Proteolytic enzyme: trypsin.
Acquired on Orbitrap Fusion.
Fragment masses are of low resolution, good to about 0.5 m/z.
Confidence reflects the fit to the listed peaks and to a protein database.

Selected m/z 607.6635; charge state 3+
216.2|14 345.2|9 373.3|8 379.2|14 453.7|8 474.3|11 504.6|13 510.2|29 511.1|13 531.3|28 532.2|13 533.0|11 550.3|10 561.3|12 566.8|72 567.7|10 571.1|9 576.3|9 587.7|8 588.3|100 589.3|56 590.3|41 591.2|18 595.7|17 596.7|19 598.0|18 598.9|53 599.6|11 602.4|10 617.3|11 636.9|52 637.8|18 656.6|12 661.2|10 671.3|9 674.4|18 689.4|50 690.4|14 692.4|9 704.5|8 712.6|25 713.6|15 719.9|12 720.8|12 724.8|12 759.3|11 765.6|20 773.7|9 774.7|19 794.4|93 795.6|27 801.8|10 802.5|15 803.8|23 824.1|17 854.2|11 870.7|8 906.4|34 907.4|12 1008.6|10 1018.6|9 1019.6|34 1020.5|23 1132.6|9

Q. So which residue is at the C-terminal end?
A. R, that is, arginine.

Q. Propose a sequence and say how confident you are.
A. SQYLDDIAILTGGTVVR
Probability correct: 99%

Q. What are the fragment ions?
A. 588.3 y6, 794.4 y15-H2O++, 566.8 b10++, 598.9 y12-H2O++, 636.9 b12-H2O++, 689.4 y7, 1019.6 b9, 906.4 b8, 510.2 b9++, 531.3 y5, 1020.5 b9 13C, 774.7 b15++, 674.4 b13++, 824.1 b16++, 802.5 y8, 379.2 b3, 216.2 b2, 690.4 y7 13C, 532.2 y5 13C, 907.4 b8 13C, 724.8 b14++, 617.3 b11++, 474.3 y4, 550.3 y11++, 345.2 y7++, 671.3 y7-H2O, 1132.6 b10, 373.3 y3, 453.7 b8++

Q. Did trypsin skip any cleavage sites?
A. None.

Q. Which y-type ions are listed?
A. y3, y4, y5, y6, y7, y8 and y11.

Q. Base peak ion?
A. m/z 588.3: y6, the last 6 residues (GGTVVR), charge 1+.

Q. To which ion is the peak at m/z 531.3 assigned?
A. The signal at m/z 531.3 corresponds to y5, namely the last 5 residues (GTVVR), charge 1+.